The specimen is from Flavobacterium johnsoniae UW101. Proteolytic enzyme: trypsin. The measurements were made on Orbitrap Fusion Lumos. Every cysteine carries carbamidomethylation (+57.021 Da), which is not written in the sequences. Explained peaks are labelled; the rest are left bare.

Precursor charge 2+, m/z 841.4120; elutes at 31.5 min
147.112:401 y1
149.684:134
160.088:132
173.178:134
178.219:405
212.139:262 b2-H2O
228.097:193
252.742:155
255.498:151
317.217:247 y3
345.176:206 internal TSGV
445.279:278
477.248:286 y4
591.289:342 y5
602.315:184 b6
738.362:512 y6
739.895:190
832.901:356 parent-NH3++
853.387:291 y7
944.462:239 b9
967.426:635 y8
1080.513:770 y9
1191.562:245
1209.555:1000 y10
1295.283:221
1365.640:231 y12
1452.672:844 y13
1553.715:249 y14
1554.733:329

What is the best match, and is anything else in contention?
- KTSGVELNDFNCGLK (0.99)

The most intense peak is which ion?
The ion y10 accounts for m/z 1209.555: the last 10 residues (ELNDFNCGLK), charge 1+.

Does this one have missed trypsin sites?
1 left uncut: after K1.

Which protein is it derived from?
Candidate beta-glycosyltransferase Glycosyltransferase family 2 protein (Fjoh_0111, A5FNR4), residues 144 to 158.

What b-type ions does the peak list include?
b6 and b9.